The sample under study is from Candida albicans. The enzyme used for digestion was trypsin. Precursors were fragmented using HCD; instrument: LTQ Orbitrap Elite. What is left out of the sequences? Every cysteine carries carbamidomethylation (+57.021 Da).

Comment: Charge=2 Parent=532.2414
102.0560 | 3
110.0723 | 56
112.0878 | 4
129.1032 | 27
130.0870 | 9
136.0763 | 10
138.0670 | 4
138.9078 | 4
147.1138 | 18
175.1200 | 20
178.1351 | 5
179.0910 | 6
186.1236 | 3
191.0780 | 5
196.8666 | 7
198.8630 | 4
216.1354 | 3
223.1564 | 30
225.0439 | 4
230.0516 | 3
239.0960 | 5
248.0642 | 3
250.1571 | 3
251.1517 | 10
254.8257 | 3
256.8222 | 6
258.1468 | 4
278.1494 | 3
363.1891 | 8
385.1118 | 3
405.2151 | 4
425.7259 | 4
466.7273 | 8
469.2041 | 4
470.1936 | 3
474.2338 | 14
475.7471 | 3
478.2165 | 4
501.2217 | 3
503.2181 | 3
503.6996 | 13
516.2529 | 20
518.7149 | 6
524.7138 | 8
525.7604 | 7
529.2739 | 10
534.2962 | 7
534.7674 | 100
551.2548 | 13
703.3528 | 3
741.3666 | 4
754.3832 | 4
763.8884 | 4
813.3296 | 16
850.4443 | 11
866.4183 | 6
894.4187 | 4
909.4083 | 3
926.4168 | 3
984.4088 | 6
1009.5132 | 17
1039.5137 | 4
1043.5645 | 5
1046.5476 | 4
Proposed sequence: HIGYDDSEK
Conf.: very high
Also possible: n/a
Modified residues: none | Explained intensity: 33% | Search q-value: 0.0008 | Species: Candida albicans
What each peak is:
147.1138 → y1 +K
363.1891 → y3 +SE
478.2165 → y4 +D
813.3296 → y7 +GYD
926.4168 → y8 +I
251.1517 → b2 +HI
129.1032 → y1-H2O
130.0870 → y1-NH3
258.1468 → y2-H2O
223.1564 → a2
102.0560 → E immonium
110.0723 → H immonium
136.0763 → Y immonium